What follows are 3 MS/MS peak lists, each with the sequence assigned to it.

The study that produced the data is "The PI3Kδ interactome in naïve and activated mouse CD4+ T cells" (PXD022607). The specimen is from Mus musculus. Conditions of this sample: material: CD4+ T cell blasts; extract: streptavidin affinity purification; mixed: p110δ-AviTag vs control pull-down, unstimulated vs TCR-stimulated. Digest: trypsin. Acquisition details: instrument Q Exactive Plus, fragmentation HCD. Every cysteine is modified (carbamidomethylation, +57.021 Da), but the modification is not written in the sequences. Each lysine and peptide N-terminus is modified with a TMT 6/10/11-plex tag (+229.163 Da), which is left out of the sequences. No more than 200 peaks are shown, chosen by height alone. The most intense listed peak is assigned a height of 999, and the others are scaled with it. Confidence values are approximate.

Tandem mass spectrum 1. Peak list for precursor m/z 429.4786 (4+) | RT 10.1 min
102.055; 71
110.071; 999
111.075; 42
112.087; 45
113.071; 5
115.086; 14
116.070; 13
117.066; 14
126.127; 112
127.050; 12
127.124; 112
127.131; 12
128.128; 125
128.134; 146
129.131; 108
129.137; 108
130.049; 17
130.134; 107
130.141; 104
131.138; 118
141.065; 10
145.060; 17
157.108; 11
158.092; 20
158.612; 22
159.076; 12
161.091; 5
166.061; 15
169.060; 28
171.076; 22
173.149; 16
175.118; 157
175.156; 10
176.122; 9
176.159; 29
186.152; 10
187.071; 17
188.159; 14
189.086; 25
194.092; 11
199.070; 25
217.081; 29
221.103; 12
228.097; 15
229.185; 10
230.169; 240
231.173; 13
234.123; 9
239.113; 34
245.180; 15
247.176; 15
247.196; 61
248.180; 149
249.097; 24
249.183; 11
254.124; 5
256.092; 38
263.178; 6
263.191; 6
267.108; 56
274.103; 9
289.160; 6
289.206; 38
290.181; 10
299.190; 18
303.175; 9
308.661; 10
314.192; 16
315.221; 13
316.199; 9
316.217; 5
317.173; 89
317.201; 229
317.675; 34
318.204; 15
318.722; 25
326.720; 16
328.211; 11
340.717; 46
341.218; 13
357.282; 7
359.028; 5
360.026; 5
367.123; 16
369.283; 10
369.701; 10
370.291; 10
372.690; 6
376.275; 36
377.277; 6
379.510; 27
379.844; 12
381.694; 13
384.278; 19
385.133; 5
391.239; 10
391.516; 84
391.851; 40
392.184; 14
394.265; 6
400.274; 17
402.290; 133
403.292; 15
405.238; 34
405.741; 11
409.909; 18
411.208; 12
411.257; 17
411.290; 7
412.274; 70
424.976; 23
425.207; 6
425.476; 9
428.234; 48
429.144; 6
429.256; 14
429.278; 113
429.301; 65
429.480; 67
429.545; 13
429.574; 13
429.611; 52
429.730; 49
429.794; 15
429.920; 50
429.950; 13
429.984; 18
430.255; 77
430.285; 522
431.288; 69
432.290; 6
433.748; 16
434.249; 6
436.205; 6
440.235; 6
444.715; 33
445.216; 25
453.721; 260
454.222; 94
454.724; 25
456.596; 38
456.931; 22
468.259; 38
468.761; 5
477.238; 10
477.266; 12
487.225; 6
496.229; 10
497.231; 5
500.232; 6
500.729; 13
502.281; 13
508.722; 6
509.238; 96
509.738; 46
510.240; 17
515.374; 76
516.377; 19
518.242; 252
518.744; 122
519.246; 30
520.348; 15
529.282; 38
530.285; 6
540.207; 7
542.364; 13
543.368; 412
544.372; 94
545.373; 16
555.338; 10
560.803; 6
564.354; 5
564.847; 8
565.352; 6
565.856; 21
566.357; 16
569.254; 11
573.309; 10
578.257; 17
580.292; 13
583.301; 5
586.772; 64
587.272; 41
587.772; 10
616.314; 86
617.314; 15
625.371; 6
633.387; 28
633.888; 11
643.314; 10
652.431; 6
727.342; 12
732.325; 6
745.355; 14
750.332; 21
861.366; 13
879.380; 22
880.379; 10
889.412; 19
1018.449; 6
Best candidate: SLLHEGSESTNRR
Match confidence: 0.99
PTMs: only the fixed ones; Chemical formula: C67[13C]4H120N23[15N]O25; Calculated monoisotopic mass: 1713.8961 Da; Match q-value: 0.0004; Precursor neutral mass: 1713.885 Da; Order not fixed by the main ion series: S9-R12
Peak labels:
- immonium E, 102.055
- immonium H, 110.071
- immonium H iso1, 111.075
- immonium R-NH3, 112.087
- internal GS-CO, 117.066
- tag reporter, 126.127
- internal GS-H2O, 127.050
- tag reporter, 127.124
- tag reporter, 127.131
- tag reporter, 128.128
- tag reporter, 128.134
- tag reporter, 129.131
- tag reporter, 129.137
- tag reporter, 130.134
- tag reporter, 130.141
- tag reporter, 131.138
- internal GS, 145.060
- y_1-H2O, 157.108
- y_1-NH3, 158.092
- internal EG-CO, 159.076
- internal ST-CO, 161.091
- internal EG-H2O, 169.060
- internal ST-H2O, 171.076
- y_1, 175.118
- y_1 iso1, 176.122
- internal EG, 187.071
- internal ST, 189.086
- internal SE-H2O, 199.070
- internal SE, 217.081
- intact tag, 230.169
- intact tag iso1, 231.173
- internal HE-CO, 239.113
- internal HE-H2O, 249.097
- internal EGS-H2O, 256.092
- internal HE, 267.108
- internal EGS, 274.103
- a_1, 289.206
- y_5-NH3++, 308.661
- y_2-NH3, 314.192
- y_5++, 317.173
- b_1, 317.201
- y_5++ iso1, 317.675
- b_1 iso1, 318.204
- b_4++, 340.717
- b_4++ iso1, 341.218
- y_6-H2O++, 372.690
- y_6++, 381.694
- y_10+++, 391.516
- y_10+++ iso1, 391.851
- y_10+++ iso2, 392.184
- a_2, 402.290
- a_2 iso1, 403.292
- b_5++, 405.238
- b_5++ iso1, 405.741
- b_2-H2O, 412.274
- precursor-H2O++++, 424.976
- y_7++, 425.207
- precursor++++, 429.480
- b_6++, 433.748
- b_6++ iso1, 434.249
- y_8-H2O++, 444.715
- y_8-H2O++ iso1, 445.216
- y_8++, 453.721
- y_8++ iso1, 454.222
- y_8++ iso2, 454.724
- b_7-H2O++, 468.259
- b_7-H2O++ iso1, 468.761
- b_7++, 477.266
- y_9-H2O++, 509.238
- y_9-H2O++ iso1, 509.738
- y_9-H2O++ iso2, 510.240
- a_3, 515.374
- a_3 iso1, 516.377
- y_9++, 518.242
- y_9++ iso1, 518.744
- y_9++ iso2, 519.246
- y_4-NH3, 529.282
- y_4-NH3 iso1, 530.285
- b_3, 543.368
- b_3 iso1, 544.372
- b_3 iso2, 545.373
- y_10-NH3++, 578.257
- y_10++, 586.772
- y_10++ iso1, 587.272
- y_10++ iso2, 587.772
- y_5-NH3, 616.314
- y_5-NH3 iso1, 617.314
- y_11++, 643.314
- y_6-NH3, 745.355
- y_8-NH3, 889.412
- y_9-NH3, 1018.449

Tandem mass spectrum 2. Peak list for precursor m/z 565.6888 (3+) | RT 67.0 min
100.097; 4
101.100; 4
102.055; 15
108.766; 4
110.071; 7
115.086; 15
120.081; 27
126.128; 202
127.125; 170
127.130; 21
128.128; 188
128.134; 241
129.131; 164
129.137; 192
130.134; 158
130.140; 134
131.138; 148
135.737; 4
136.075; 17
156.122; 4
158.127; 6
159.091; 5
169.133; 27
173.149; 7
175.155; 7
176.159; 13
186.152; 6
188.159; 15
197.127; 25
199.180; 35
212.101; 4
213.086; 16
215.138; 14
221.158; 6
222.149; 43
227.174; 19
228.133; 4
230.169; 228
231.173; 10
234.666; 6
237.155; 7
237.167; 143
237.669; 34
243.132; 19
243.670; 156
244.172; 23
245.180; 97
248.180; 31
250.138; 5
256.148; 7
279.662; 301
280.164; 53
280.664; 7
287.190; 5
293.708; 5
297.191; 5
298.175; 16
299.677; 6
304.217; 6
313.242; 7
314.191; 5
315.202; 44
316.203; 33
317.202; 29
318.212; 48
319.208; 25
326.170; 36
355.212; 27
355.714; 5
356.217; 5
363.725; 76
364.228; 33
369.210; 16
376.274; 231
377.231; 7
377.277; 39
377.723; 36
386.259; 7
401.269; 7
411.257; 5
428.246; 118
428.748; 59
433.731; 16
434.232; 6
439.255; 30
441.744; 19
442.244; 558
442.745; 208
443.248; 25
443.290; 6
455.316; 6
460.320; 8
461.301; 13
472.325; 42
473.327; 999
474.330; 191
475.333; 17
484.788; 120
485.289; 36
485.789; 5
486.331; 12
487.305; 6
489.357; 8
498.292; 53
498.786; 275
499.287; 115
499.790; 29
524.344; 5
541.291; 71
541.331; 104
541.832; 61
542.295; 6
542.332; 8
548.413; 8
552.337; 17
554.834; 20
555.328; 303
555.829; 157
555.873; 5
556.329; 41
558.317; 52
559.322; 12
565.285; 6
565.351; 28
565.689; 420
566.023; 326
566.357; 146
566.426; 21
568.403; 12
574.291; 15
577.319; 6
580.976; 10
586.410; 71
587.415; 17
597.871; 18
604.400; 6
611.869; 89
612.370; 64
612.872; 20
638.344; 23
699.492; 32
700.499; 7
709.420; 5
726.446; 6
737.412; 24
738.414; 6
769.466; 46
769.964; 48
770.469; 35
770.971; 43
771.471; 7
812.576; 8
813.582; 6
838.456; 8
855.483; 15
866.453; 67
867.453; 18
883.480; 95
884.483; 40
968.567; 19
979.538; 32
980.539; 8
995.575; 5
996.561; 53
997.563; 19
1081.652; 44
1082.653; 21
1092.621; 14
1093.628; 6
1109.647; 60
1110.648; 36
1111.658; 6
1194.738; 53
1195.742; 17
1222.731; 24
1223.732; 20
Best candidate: GRDPVEILIPK
Match confidence: 0.99
PTMs: only the fixed ones; Chemical formula: C72[13C]8H137N17[15N]2O20; Calculated monoisotopic mass: 1694.0496 Da; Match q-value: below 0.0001; Precursor neutral mass: 1694.045 Da; Order not fixed by the main ion series: P4-V5
Peak labels:
- immonium E, 102.055
- tag reporter, 126.128
- tag reporter, 127.125
- tag reporter, 127.130
- tag reporter, 128.128
- tag reporter, 128.134
- tag reporter, 129.131
- tag reporter, 129.137
- tag reporter, 130.134
- tag reporter, 130.140
- tag reporter, 131.138
- internal PV-CO, 169.133
- internal PV, 197.127
- internal IL-CO, 199.180
- internal DP, 213.086
- internal EI-CO, 215.138
- b_2++, 222.149
- internal IL, 227.174
- intact tag, 230.169
- intact tag iso1, 231.173
- y_2++, 237.167
- y_2++ iso1, 237.669
- internal EI, 243.132
- b_3++, 279.662
- b_3++ iso1, 280.164
- b_3++ iso2, 280.664
- b_1, 287.190
- y_3++, 293.708
- internal PVE, 326.170
- internal EIL, 356.217
- b_5-NH3++, 369.210
- y_1, 376.274
- y_1 iso1, 377.277
- b_5++, 377.723
- b_6-NH3++, 433.731
- b_6-NH3++ iso1, 434.232
- internal PVEI, 439.255
- b_6++, 442.244
- b_6++ iso1, 442.745
- b_6++ iso2, 443.248
- b_2, 443.290
- y_2-H2O, 455.316
- y_2, 473.327
- y_2 iso1, 474.330
- y_2 iso2, 475.333
- b_7++, 498.786
- b_7++ iso1, 499.287
- b_7++ iso2, 499.790
- b_3-NH3, 541.291
- b_3-NH3 iso1, 542.295
- internal PVEIL, 552.337
- b_8++, 555.328
- b_8++ iso1, 555.829
- b_8++ iso2, 556.329
- b_3, 558.317
- b_3 iso1, 559.322
- precursor+++, 565.689
- precursor+++ iso1, 566.023
- precursor+++ iso2, 566.357
- y_3-H2O, 568.403
- y_3, 586.410
- y_3 iso1, 587.415
- b_9++, 611.869
- b_9++ iso1, 612.370
- b_9++ iso2, 612.872
- b_4-NH3, 638.344
- y_4, 699.492
- y_4 iso1, 700.499
- b_5-NH3, 737.412
- b_5-NH3 iso1, 738.414
- y_5, 812.576
- y_5 iso1, 813.582
- a_6, 855.483
- b_6-NH3, 866.453
- b_6-NH3 iso1, 867.453
- b_6, 883.480
- b_6 iso1, 884.483
- a_7, 968.567
- b_7-NH3, 979.538
- b_7-NH3 iso1, 980.539
- b_7, 996.561
- b_7 iso1, 997.563
- a_8, 1081.652
- a_8 iso1, 1082.653
- b_8-NH3, 1092.621
- b_8-NH3 iso1, 1093.628
- b_8, 1109.647
- b_8 iso1, 1110.648
- b_8 iso2, 1111.658
- a_9, 1194.738
- a_9 iso1, 1195.742
- b_9, 1222.731
- b_9 iso1, 1223.732

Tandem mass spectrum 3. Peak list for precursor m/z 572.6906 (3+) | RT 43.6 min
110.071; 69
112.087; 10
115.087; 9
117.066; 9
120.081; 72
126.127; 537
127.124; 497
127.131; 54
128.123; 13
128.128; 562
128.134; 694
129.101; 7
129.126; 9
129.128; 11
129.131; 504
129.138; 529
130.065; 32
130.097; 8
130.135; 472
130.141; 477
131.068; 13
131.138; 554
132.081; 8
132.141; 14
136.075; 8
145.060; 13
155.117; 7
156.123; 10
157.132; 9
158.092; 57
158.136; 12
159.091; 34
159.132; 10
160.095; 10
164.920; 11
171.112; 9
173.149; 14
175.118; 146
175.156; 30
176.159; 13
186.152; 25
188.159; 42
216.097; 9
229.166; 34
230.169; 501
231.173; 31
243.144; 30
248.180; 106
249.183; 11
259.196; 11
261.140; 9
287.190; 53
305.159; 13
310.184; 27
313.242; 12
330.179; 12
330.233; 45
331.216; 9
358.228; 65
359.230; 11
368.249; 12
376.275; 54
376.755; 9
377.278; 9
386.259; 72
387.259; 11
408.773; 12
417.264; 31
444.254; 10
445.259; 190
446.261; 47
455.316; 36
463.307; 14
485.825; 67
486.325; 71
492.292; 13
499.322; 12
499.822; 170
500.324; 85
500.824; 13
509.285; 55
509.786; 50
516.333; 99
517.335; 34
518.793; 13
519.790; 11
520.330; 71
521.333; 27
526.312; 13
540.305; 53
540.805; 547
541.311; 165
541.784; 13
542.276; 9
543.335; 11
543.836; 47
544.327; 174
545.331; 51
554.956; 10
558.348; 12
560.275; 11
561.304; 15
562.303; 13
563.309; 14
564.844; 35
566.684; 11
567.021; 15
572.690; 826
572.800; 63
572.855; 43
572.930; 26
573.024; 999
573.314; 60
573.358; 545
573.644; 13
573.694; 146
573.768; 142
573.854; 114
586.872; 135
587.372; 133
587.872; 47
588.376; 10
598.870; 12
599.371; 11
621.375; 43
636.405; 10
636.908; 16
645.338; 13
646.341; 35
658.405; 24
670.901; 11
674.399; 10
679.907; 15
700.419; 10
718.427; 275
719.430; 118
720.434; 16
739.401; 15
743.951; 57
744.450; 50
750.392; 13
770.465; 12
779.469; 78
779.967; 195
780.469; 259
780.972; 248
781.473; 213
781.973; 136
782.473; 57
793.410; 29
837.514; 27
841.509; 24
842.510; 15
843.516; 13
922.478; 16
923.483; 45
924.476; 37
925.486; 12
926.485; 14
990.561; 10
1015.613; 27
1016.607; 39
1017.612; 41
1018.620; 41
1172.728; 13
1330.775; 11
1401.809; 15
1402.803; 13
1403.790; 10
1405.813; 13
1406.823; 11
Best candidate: GASVPKPTGSK
Match confidence: 0.99
PTMs: only the fixed ones; Chemical formula: C68[13C]12H137N16[15N]3O21; Calculated monoisotopic mass: 1715.0550 Da; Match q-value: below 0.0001; Precursor neutral mass: 1715.050 Da; Order not fixed by the main ion series: P5-K6
Peak labels:
- tag reporter, 126.127
- tag reporter, 127.124
- tag reporter, 127.131
- tag reporter, 128.123
- tag reporter, 128.128
- tag reporter, 128.134
- tag reporter, 129.126
- tag reporter, 129.128
- tag reporter, 129.131
- tag reporter, 129.138
- tag reporter, 130.135
- tag reporter, 130.141
- tag reporter, 131.138
- tag reporter iso1, 132.141
- intact tag, 230.169
- intact tag iso1, 231.173
- a_1, 259.196
- b_1, 287.190
- a_2, 330.233
- b_2, 358.228
- b_2 iso1, 359.230
- y_1, 376.275
- y_1 iso1, 377.278
- a_3, 417.264
- b_3, 445.259
- b_3 iso1, 446.261
- y_2, 463.307
- b_6++, 499.822
- b_6++ iso1, 500.324
- b_6++ iso2, 500.824
- a_4, 516.333
- a_4 iso1, 517.335
- y_3, 520.330
- y_3 iso1, 521.333
- b_4-H2O, 526.312
- b_4, 544.327
- b_4 iso1, 545.331
- precursor-H2O+++, 566.684
- precursor-H2O+++ iso1, 567.021
- precursor+++, 572.690
- y_7++, 586.872
- y_7++ iso1, 587.372
- y_7++ iso2, 587.872
- y_7++ iso3, 588.376
- b_8++, 598.870
- b_8++ iso1, 599.371
- y_4, 621.375
- y_8++, 636.405
- y_8++ iso1, 636.908
- b_10++, 670.901
- y_5-H2O, 700.419
- y_5, 718.427
- y_5 iso1, 719.430
- y_5 iso2, 720.434
- y_7, 1172.728